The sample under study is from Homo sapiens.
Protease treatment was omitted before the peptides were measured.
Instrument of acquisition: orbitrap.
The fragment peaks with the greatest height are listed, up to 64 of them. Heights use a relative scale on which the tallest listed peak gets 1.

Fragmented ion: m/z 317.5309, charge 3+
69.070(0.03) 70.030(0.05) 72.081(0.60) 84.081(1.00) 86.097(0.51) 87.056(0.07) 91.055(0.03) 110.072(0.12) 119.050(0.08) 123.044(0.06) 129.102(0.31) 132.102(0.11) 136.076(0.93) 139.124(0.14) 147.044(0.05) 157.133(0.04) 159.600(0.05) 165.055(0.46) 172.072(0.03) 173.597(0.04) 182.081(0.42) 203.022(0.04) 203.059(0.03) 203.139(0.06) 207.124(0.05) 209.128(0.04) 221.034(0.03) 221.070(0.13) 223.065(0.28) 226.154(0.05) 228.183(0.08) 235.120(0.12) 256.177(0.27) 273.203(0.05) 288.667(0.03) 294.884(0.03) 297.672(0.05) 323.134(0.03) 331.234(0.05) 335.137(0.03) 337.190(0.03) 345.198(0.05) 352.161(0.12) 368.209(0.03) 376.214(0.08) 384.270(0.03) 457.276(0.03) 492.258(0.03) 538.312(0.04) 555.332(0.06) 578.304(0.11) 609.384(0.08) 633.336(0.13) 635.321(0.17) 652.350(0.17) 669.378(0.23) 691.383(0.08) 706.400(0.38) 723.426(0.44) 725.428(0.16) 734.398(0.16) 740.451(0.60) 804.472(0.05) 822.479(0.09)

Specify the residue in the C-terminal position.
Residue: leucine or isoleucine (L/I).

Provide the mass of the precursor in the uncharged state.
949.571 Da, from (m/z − 1.00728) × 3.

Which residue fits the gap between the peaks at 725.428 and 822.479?
The gap is 97.051, which matches proline (P), residue mass 97.053.

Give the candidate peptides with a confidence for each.
* KPHGTVKAI: 0.99

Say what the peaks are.
K-NH3 immonium 84.081; V immonium 72.081; L/I immonium 86.097; y7 725.428; H immonium 110.072; y1 132.102; y8 822.479; y2 203.139; b2 226.154; y8-H2O 804.472; b3-H2O 345.198; y3 331.234; b3-NH3^2 173.597; b2-NH3 209.128